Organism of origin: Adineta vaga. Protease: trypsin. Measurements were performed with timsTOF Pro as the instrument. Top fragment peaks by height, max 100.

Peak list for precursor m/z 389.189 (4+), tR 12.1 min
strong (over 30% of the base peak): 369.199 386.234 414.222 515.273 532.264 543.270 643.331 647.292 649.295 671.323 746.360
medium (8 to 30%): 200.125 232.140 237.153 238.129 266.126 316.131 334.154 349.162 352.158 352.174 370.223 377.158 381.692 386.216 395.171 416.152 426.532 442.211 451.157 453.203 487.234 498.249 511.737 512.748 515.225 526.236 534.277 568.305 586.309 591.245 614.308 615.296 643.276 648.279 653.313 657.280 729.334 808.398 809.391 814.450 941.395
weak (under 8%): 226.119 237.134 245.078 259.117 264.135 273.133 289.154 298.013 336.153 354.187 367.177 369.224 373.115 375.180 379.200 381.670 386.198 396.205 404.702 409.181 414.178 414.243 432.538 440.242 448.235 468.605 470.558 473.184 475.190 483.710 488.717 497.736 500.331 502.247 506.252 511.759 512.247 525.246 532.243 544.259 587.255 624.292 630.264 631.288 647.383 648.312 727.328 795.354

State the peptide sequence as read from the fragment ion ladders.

Neutral precursor mass: 1552.727 Da, from m/z 389.189 at charge 4+.

Stepping through the y ions from the C-terminus, beginning from water plus a proton (19.018):
y2 232.140: +213.122 = a gap consistent with G + R, or N + V
y3 369.199: +137.059 = H
y4 532.264: +163.065 = Y
y5 647.292: +115.028 = D
y6 746.360: +99.068 = V
The last y ion falls 807.37 short of MH+, which corresponds to residues left unassigned

b series, reading in from the N-terminus, initial value a proton (1.007):
b? 414.222: +413.215 = residues left unassigned
b? 543.270: +129.048 = E
b? 614.308: +71.038 = A
b? 671.323: +57.015 = G
b? 808.398: +137.075 = H

Combined: {413.215}EAGHVDYH{213.122}. These steps give only the mass of each gap.

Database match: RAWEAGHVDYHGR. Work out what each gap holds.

The gap of 413.215 is RAW, calculated 413.218.
The gap of 213.122 is GR, calculated 213.123.
The whole peptide comes to 1552.728 Da, against 1552.727 measured.

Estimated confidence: near certain, 99%
Assignments: 232.140: y2, 369.199: y3, 532.264: y4, 647.292: y5, 746.360: y6, 442.211: y7²⁺, 414.222: b3, 543.270: b4, 614.308: b5, 671.323: b6, 808.398: b7, 404.702: b7²⁺, 511.737: b9²⁺, 352.174: y3-NH3, 630.264: y5-NH3, 729.334: y6-NH3, 497.736: y9-NH3²⁺, 526.236: b4-NH3, 653.313: b6-H2O, 386.234: a3, 515.273: a4, 586.309: a5, 643.331: a6, 237.134: int. HV, 266.126: int. AGH, 316.131: int. WE, 395.171: int. EAGH, 409.181: int. GHVD, 515.225: int. HVDY